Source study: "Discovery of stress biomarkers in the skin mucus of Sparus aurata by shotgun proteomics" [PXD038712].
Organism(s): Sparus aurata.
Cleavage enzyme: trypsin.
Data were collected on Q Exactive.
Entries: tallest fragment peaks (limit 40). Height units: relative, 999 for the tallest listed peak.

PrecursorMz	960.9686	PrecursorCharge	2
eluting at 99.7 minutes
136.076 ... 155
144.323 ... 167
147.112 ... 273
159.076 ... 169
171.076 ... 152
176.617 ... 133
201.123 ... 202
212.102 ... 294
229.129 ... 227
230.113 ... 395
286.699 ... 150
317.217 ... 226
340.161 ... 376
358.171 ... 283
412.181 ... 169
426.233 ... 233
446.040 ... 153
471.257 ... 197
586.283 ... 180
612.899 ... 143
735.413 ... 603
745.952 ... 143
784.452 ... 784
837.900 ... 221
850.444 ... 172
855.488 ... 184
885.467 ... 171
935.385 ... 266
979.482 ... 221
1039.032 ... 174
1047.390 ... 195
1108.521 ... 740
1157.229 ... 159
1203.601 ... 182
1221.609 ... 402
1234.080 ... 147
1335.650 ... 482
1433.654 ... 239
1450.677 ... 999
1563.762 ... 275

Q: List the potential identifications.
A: {"AGTQIDNIEEDFRDGLK": "99%"}

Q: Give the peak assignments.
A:
m/z 147.112: y1
m/z 159.076: int. GT
m/z 212.102: b3-H2O
m/z 230.113: b3
m/z 317.217: y3
m/z 340.161: b4-H2O
m/z 358.171: b4
m/z 471.257: b5
m/z 586.283: b6
m/z 735.413: y6
m/z 837.900: y14-NH3²⁺
m/z 850.444: y7
m/z 979.482: y8
m/z 1108.521: y9
m/z 1203.601: y10-H2O
m/z 1221.609: y10
m/z 1335.650: y11
m/z 1433.654: y12-NH3
m/z 1450.677: y12
m/z 1563.762: y13